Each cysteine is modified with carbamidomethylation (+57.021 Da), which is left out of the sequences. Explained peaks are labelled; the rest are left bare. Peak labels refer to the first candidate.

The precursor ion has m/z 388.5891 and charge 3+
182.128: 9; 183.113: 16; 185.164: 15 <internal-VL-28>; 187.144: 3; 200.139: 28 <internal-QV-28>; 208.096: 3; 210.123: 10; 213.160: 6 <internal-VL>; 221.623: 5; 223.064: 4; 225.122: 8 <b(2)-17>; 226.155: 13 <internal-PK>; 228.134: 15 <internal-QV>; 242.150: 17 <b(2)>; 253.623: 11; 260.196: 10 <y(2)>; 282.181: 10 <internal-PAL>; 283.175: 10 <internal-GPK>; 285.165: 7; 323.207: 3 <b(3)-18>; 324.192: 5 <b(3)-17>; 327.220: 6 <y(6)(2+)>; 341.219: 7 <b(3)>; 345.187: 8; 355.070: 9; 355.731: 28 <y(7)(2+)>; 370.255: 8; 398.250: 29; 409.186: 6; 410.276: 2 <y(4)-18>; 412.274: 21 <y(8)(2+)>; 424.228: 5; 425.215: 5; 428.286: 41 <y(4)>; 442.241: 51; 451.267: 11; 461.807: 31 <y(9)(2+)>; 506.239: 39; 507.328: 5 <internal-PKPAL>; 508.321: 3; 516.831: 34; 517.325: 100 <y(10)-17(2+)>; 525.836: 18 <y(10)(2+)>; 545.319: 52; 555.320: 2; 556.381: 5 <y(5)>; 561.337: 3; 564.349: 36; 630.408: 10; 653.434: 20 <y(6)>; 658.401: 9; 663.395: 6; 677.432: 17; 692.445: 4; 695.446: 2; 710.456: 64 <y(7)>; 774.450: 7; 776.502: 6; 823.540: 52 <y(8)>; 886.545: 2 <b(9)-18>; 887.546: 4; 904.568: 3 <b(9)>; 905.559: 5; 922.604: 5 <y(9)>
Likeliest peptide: IQVLGPKPALK
ID confidence: 99%
Modifications: none
Formula: C55H98N14O13
Monoisotopic mass: 1162.7438 Da
Matched intensity: 56%
Source protein: Macrophage-capping protein (CAPG, P40121)
Location: 221-231
Measured neutral mass: 1162.745 Da
Order not shown by the fragments: P8-A9, L10-K11

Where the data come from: Biological source: Homo sapiens. Fragmented by HCD.